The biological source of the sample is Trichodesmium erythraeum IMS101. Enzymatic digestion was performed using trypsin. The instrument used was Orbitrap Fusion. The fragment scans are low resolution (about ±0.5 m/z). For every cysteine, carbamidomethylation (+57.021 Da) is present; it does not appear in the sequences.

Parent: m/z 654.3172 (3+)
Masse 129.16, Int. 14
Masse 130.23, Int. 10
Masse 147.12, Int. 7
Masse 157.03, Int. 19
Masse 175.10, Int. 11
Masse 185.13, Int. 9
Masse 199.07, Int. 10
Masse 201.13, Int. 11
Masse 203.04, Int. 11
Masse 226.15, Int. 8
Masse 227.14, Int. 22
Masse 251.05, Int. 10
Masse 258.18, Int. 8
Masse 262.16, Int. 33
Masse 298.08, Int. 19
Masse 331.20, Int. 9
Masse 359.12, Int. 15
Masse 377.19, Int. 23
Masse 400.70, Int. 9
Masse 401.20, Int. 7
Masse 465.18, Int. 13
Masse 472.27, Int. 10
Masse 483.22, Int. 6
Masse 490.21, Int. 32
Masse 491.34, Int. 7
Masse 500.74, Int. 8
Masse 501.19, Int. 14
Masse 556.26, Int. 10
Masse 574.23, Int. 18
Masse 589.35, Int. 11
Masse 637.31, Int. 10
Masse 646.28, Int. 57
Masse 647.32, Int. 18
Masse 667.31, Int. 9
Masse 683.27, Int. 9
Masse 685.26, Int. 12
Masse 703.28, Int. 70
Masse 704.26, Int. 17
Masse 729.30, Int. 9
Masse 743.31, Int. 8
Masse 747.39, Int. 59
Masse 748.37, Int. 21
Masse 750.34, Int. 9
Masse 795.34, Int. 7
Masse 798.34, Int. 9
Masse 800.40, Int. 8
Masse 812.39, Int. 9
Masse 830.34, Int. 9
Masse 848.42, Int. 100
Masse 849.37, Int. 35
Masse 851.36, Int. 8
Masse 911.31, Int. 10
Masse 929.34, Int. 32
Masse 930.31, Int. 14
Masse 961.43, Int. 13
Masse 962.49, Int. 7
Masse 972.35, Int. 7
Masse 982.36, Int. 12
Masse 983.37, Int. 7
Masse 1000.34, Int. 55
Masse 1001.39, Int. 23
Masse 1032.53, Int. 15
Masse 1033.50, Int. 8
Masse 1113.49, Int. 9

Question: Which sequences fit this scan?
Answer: SDDKGAEPEAITTGVLDDK [very high, 99%]

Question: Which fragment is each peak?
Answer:
848.42,y(8)
703.28,b(7)
747.39,y(7)
646.28,y(6)
1000.34,b(10)
849.37,y(8) 13C
262.16,y(2)
490.21,y(4)
929.34,b(9)
377.19,y(3)
1001.39,b(10) 13C
748.37,y(7) 13C
647.32,y(6) 13C
574.23,b(6)
704.26,b(7) 13C
359.12,y(3)-H2O
1032.53,y(10)
501.19,b(10) 2+
129.16,y(1)-H2O
930.31,b(9) 13C
961.43,y(9)
465.18,b(9) 2+
982.36,b(10)-H2O
685.26,b(7)-H2O
175.10,a(2)
589.35,y(5)
203.04,b(2)
472.27,y(9)-H2O 2+ or y(4)-H2O
556.26,b(6)-H2O
911.31,b(9)-H2O
1113.49,b(11)
185.13,b(2)-H2O
400.70,b(8) 2+
800.40,b(8)
1033.50,y(10) 13C
962.49,y(9) 13C
491.34,y(4) 13C
147.12,y(1)

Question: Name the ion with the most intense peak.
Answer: m/z 848.42 is assigned as y(8), that is, the last 8 residues (TTGVLDDK), charge 1+.

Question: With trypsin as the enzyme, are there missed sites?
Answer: 1 (after K4).